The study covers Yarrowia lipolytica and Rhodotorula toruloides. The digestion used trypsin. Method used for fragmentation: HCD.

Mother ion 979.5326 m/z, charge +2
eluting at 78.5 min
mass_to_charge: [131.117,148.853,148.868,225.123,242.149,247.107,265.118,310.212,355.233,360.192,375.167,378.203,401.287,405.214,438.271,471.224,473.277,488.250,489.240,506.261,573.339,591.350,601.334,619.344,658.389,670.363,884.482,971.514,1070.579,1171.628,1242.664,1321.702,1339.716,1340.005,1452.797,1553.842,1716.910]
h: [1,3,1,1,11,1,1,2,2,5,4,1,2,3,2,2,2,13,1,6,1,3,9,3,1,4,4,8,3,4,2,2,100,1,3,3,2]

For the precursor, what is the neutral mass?
The m/z less the proton mass (1.00728), all multiplied by 2, is 1957.051 Da.

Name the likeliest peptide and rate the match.
LQYTIPATVSPEAADLIR
Conf.: 0.99

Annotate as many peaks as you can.
225.123	b2-17
242.149	b2
247.107	int. YT-18
265.118	int. YT
360.192	int. YTI-18
378.203	int. YTI
401.287	y3
405.214	b3
488.250	b4-18
489.240	b4-17
506.261	b4
591.350	a5
601.334	b5-18
619.344	b5
658.389	y6
670.363	y13^2
884.482	y8
971.514	y9
1070.579	y10
1171.628	b11
1242.664	y12
1321.702	y13-18
1339.716	y13
1452.797	y14
1553.842	y15
1716.910	y16

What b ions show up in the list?
b2, b3, b4, b5 and b11.

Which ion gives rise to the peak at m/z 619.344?
The peak at m/z 619.344 is assigned to b5, which represents the first 5 residues (LQYTI), charge 1+.

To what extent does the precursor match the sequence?
The mass error is -0.7 ppm, as the calculated m/z is 979.5333.